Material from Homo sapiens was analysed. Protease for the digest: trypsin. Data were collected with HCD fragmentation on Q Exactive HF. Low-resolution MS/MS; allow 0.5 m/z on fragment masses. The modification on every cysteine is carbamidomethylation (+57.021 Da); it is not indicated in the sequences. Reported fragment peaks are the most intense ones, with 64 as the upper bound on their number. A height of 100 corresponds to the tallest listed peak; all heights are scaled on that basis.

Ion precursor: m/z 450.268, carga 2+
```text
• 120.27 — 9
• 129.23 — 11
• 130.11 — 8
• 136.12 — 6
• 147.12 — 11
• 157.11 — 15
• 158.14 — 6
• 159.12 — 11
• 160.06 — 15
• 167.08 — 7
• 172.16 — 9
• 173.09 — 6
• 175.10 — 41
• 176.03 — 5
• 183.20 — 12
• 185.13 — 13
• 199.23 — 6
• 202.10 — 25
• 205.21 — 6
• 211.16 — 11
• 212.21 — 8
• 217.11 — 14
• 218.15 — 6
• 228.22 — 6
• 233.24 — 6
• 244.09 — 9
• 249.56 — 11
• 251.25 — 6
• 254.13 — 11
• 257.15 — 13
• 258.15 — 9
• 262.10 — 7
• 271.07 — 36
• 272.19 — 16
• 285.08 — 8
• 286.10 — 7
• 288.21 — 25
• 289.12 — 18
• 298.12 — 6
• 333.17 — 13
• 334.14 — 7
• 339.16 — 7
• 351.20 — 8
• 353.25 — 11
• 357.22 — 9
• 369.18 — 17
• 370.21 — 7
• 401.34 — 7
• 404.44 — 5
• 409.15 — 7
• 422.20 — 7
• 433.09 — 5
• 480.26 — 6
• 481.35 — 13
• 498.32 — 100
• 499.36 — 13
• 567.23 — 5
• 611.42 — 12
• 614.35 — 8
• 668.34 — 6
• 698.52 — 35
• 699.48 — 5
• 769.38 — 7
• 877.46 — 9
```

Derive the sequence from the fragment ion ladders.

The precursor at m/z 450.268, charge 2+, has a neutral mass of 898.521 Da.

y ions read from the C-terminal end; the starting point is water plus a proton (19.018):
y1 175.10: +156.08 = R
y2 288.21: +113.11 = L/I
y3 401.34: +113.13 = L/I
y4 498.32: +96.98 = P
y5 611.42: +113.10 = L/I
y6 698.52: +87.10 = S
Going from the last y ion to the whole peptide (MH+): 201.01 = a gap that could be N + S

Stepping through the b ions from the N-terminus, beginning from a proton (1.007):
b2 202.10: +201.09 = a gap that could be N + S
b3 289.12: +87.02 = S

Putting the steps together: <gap 201.09>SLPLLR. This is not a full sequence. I and L are not distinguished.

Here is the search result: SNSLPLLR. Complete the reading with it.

Gap 201.09 -> SN (201.075)
The peptide's calculated mass is 898.524 Da.

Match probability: 99%
Ions assigned: 157.11 y1-H2O, 175.10 y1, 185.13 b2-NH3, 202.10 b2, 271.07 b3-H2O, 288.21 y2, 289.12 b3, 401.34 y3, 498.32 y4, 499.36 y4 M+1, 611.42 y5, 698.52 y6, 699.48 y6 M+1